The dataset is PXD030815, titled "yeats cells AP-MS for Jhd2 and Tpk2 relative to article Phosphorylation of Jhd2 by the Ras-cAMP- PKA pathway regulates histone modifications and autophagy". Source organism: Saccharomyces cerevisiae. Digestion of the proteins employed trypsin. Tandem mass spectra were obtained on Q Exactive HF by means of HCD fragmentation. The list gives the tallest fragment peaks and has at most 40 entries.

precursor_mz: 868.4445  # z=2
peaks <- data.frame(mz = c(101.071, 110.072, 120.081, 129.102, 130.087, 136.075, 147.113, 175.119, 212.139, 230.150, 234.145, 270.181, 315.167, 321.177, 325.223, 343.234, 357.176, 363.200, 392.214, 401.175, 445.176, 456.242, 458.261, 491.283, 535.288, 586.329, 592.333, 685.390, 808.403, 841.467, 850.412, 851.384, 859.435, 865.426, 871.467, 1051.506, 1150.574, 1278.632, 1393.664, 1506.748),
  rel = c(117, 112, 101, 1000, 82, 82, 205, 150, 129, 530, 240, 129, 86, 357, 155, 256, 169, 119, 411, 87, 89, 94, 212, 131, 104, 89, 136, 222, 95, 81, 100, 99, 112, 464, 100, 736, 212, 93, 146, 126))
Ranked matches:
  TKLDQVWGSETVASSK: 99%
Chemical formula: C75H122N20O27
Calculated monoisotopic mass: 1734.8788 Da
Mass error: -2.5 ppm
Intensity explained: 82%
Cleavages seen: 13 of 15
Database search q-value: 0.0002
Precursor neutral mass: 1734.874 Da
Peptide ends: one end was not made by the enzyme
Order not fixed by the main ion series: T1-K2, S9-E10
Peak identities: y1+ = 147.113; y2+ = 234.145; y3+ = 321.177; y4+ = 392.214; y5+ = 491.283; y6+ = 592.333; y8+ = 808.403; y9+ = 865.426; y10+ = 1051.506; y11+ = 1150.574; y12+ = 1278.632; y13+ = 1393.664; y14+ = 1506.748; b2+ = 230.150; b3+ = 343.234; b4+ = 458.261; b6+ = 685.390; b7+ = 871.467; y1-H2O+ = 129.102; y1-NH3+ = 130.087; b2-H2O+ = 212.139; b3-H2O+ = 325.223; p-H2O++ = 859.435; int LDQ = 357.176; int LDQV = 456.242; immonium Q = 101.071